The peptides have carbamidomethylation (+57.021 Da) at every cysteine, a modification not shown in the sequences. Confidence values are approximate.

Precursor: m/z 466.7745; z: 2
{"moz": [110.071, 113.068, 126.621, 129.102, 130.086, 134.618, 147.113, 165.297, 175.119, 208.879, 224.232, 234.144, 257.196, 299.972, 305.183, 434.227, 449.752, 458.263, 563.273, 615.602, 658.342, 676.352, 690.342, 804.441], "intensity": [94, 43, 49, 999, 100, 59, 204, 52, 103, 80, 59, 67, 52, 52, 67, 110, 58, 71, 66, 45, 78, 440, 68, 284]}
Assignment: KKIEEASK (confidence 99%)
Modified residues: none
Molecular formula: C40H73N11O14
Precursor error: +0.6 ppm
Explained intensity: 77%
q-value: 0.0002
Fragment matches:
y1-H2O: 129.102
y1-NH3: 130.086
y1: 147.113
y2: 234.144
b2: 257.196
y3: 305.183
y4: 434.227
precursor-NH3 2+: 458.263
y5: 563.273
y6-H2O: 658.342
y6: 676.352
y7: 804.441

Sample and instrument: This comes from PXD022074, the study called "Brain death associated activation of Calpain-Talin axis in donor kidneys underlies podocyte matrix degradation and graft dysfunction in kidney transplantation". organism=Homo sapiens. Biopsies homogenised in RIPA with inhibitors; pools of five per outcome separated by SDS-PAGE, lanes cut into horizontal slices, in-gel reduction, alkylation and trypsin digestion; nano-UHPLC-MS/MS on Q Exactive HF, label-free. Enzyme: trypsin. Which instrument? Q Exactive HF.